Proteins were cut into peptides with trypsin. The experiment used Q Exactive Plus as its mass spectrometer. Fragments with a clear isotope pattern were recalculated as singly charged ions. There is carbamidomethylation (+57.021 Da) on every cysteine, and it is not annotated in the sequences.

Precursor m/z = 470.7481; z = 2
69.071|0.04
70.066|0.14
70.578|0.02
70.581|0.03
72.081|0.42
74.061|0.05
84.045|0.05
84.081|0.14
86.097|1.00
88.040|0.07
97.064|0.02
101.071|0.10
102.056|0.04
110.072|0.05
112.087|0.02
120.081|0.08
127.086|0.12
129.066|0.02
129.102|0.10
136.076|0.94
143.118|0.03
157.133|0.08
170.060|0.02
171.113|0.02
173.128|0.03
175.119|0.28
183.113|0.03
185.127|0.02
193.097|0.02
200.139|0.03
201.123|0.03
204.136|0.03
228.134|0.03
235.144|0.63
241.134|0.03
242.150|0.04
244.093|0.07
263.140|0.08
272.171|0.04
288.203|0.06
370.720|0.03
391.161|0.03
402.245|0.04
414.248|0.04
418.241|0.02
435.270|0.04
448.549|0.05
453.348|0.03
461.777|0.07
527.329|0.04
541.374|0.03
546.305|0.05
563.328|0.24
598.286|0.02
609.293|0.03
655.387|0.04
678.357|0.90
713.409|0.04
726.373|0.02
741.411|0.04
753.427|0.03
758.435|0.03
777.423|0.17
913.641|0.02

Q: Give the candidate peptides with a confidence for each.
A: YVDQFIR - 99%

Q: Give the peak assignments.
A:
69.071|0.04 n/a
70.066|0.14 n/a
70.578|0.02 n/a
70.581|0.03 n/a
72.081|0.42 imm V
74.061|0.05 n/a
84.045|0.05 imm Q-NH3
84.081|0.14 n/a
86.097|1.00 imm L/I
88.040|0.07 imm D
97.064|0.02 n/a
101.071|0.10 imm Q
102.056|0.04 n/a
110.072|0.05 n/a
112.087|0.02 imm R-NH3
120.081|0.08 imm F
127.086|0.12 n/a
129.066|0.02 n/a
129.102|0.10 n/a
136.076|0.94 imm Y
143.118|0.03 n/a
157.133|0.08 n/a
170.060|0.02 n/a
171.113|0.02 n/a
173.128|0.03 n/a
175.119|0.28 y1
183.113|0.03 n/a
185.127|0.02 n/a
193.097|0.02 n/a
200.139|0.03 n/a
201.123|0.03 n/a
204.136|0.03 n/a
228.134|0.03 n/a
235.144|0.63 a2
241.134|0.03 n/a
242.150|0.04 n/a
244.093|0.07 int. DQ
263.140|0.08 b2
272.171|0.04 n/a
288.203|0.06 y2
370.720|0.03 n/a
391.161|0.03 int. DQF
402.245|0.04 n/a
414.248|0.04 n/a
418.241|0.02 y3-NH3
435.270|0.04 y3
448.549|0.05 n/a
453.348|0.03 n/a
461.777|0.07 n/a
527.329|0.04 n/a
541.374|0.03 n/a
546.305|0.05 y4-NH3
563.328|0.24 y4
598.286|0.02 n/a
609.293|0.03 n/a
655.387|0.04 n/a
678.357|0.90 y5
713.409|0.04 n/a
726.373|0.02 n/a
741.411|0.04 n/a
753.427|0.03 n/a
758.435|0.03 n/a
777.423|0.17 y6
913.641|0.02 n/a

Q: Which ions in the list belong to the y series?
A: y1, y2, y3, y4, y5 and y6.

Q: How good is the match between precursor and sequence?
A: Error in ppm: +0.2 (calculated m/z 470.7480).

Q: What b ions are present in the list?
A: b2.

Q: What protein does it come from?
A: AMP nucleosidase (amn, A0A241XK26), residues 223 to 229.